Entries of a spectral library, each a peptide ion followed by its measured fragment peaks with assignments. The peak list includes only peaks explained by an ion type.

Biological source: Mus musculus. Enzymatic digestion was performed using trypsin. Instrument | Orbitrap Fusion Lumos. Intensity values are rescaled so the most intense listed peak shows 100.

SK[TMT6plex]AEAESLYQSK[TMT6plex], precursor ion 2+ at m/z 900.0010
136.075	7	imm. Y
230.170	100	cleaved tag
288.118	4	int AES
376.275	25	y1
445.296	32	b2
463.307	37	y2
498.324	9	b3-H2O
516.333	17	b3
591.365	22	y3
617.380	9	a4
645.376	20	b4
688.419	6	a5
716.413	11	b5
754.429	17	y4
817.461	9	a6
845.455	17	b6
932.486	9	b7
954.544	17	y6
1017.574	6	a8
1027.562	4	b8-H2O
1045.573	13	b8
1083.582	5	y7
1154.620	7	y8
1208.642	6	b9
1336.692	5	b10
1354.708	8	y10
P(correct): 0.99

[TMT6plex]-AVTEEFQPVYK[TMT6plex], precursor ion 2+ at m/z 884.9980
120.081	4	imm. F
169.133	5	int PV-CO
197.128	4	int PV
230.170	100	cleaved tag
231.097	4	int TE
273.212	25	a1
276.134	7	int FQ
301.207	56	b1
360.140	4	int TEE
360.190	3	int PVY
372.280	14	a2
376.275	50	y1
400.275	32	b2
405.176	4	int EFQ
501.323	14	b3
539.338	40	y2
602.370	6	a4
612.355	4	b4-H2O
630.365	29	b4
731.413	11	a5
735.459	60	y4
759.408	47	b5
846.492	3	y5-NH3
878.481	10	a6
906.475	19	b6
1006.541	7	a7
1010.588	6	y6
1034.534	24	b7
1139.624	4	y7
1230.651	3	b9
P(correct): 0.99

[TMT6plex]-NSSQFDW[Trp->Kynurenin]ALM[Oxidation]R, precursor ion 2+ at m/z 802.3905
120.081	6	imm. F
158.092	9	y1-NH3
175.119	37	y1
230.170	55	cleaved tag
258.156	10	y2-CH4SO
305.128	5	y2-NH3
316.218	15	a1
344.213	33	b1
371.240	7	y3-CH4SO
403.250	14	a2
431.245	22	b2
442.277	10	y4-CH4SO
453.176	6	int FDW[Trp->Kynurenin]
490.282	9	a3
500.266	6	b3-H2O
518.277	27	b3
628.325	6	b4-H2O
632.351	100	y5-CH4SO
747.379	8	y6-CH4SO
765.409	16	a5
793.404	27	b5
890.419	6	b6-H2O
894.446	8	y7-CH4SO
908.430	84	b6
1022.504	7	y8-CH4SO
1098.504	30	b7
1109.536	15	y9-CH4SO
1141.546	7	a8
1151.531	5	b8-H2O
1169.541	32	b8
1196.568	21	y10-CH4SO
1254.631	6	a9
1282.624	9	b9
P(correct): 0.90

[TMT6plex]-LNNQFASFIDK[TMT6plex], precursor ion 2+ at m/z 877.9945
230.170	100	cleaved tag
315.258	15	a1
343.253	19	b1
357.151	6	int NNQ
376.275	55	y1
457.297	10	b2
491.302	9	y2
543.345	9	a3
571.339	16	b3
604.385	8	y3
699.399	15	b4
751.455	6	y4
838.486	9	y5
846.466	18	b5
909.519	8	y6
917.498	8	b6
1004.536	10	b7
1056.591	7	y7
P(correct): 0.99